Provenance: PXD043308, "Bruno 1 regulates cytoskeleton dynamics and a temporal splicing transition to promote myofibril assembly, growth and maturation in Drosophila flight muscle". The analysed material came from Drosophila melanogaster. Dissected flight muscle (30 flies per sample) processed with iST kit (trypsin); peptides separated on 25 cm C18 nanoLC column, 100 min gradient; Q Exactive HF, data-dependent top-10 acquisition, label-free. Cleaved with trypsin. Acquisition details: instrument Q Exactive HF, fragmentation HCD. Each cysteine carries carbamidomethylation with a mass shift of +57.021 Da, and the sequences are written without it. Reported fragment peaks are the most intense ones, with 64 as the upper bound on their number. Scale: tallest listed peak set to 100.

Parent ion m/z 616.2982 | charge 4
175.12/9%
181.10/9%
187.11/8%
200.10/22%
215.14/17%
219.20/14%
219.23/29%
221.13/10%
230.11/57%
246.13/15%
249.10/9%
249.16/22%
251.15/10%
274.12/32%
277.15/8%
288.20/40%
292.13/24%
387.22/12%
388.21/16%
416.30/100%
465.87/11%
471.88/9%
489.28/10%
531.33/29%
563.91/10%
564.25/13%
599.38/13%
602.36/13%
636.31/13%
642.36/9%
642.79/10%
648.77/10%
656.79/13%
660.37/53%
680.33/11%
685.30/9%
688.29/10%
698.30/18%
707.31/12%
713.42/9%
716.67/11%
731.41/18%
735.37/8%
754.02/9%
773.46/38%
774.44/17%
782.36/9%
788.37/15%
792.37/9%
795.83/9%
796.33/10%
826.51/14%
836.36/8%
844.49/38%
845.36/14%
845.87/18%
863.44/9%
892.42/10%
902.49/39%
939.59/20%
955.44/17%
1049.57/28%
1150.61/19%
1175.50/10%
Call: VSQHLDHDNEHTFEIEDLRK (99%)
Modified residues: none | Molecular formula: C105H160N32O37 | Precursor mass error: +0.6 ppm | Bond coverage: 12 of 19 | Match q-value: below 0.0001 | Species: Drosophila melanogaster | Observed mass: 2461.164 Da | Residues whose order the peaks leave open: H4-D6, H7-E10, L18-K20
Labelled peaks:
416.30  y3
660.37  y5
902.49  y7
773.46  y6
531.33  y4
1049.57  y8
1150.61  y9
698.30  b12-18^2+
845.87  b14^2+ 13C
788.37  y19^3+
845.36  b14^2+
564.25  b14^3+ 13C
656.79  b11^2+
707.31  b12^2+
716.67  y17^3+
680.33  b6
563.91  b14^3+
1175.50  b10
642.36  y5-18
471.88  b12^3+
187.11  b2
836.36  b14-18^2+